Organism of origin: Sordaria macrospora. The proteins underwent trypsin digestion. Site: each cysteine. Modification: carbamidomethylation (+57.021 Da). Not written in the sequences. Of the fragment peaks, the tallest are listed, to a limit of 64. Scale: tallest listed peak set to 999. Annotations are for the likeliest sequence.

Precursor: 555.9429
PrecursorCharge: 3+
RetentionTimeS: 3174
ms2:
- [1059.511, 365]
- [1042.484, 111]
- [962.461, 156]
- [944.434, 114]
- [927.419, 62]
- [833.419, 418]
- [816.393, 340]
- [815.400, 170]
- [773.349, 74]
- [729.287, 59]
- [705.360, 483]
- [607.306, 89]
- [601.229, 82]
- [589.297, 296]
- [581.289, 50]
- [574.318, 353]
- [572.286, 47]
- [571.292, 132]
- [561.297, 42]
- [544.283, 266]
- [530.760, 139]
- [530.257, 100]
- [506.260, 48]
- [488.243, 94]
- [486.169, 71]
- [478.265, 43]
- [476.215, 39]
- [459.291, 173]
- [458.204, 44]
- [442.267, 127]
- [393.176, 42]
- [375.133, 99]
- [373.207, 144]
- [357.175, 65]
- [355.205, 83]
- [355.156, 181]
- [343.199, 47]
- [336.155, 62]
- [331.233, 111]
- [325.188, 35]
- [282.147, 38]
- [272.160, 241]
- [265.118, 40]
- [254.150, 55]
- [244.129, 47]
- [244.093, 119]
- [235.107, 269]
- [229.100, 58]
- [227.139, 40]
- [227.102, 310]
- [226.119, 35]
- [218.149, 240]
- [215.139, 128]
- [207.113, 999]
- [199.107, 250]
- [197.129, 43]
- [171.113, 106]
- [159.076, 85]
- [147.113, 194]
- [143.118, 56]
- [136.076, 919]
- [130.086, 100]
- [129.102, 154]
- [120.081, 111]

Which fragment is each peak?
- y1-H2O+, 129.102
- y1-NH3+, 130.086
- imm Y, 136.076
- int GL-CO, 143.118
- y1+, 147.113
- int TG, 159.076
- int GL, 171.113
- int LT-H2O, 197.129
- int TP, 199.107
- a2+, 207.113
- int LT, 215.139
- y2+, 218.149
- int PE, 227.102
- b2+, 235.107
- int DQ, 244.093
- int TGL-H2O, 254.150
- int YT, 265.118
- int TGL, 272.160
- y3+, 331.233
- b3+, 336.155
- int DQL, 357.175
- int TGLT, 373.207
- int QMD, 375.133
- b4+, 393.176
- y4-NH3+, 442.267
- y4+, 459.291
- a5+, 478.265
- b5+, 506.260
- y9++, 530.257
- y5+, 574.318
- b6-H2O+, 589.297
- int PEQMD, 601.229
- b6+, 607.306
- y6+, 705.360
- int PEQMDQ, 729.287
- y7-NH3+, 816.393
- b9-NH3+, 944.434
- y8+, 962.461
- y9-NH3+, 1042.484
- y9+, 1059.511

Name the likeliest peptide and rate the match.
AYTGLTPEQMDQLAK
Certainty: almost certain
Could also be: none close

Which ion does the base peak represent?
The peak at m/z 207.113 belongs to a2+, i.e. the first 2 residues (AY), charge 1+, minus CO.

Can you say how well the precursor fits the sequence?
The calculated m/z comes out at 555.9433, for an error of -0.7 ppm.

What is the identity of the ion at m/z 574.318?
m/z 574.318 = y5+; the last 5 residues (DQLAK), charge 1+.

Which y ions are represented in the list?
y1, y2, y3, y4, y5, y6, y8 and y9.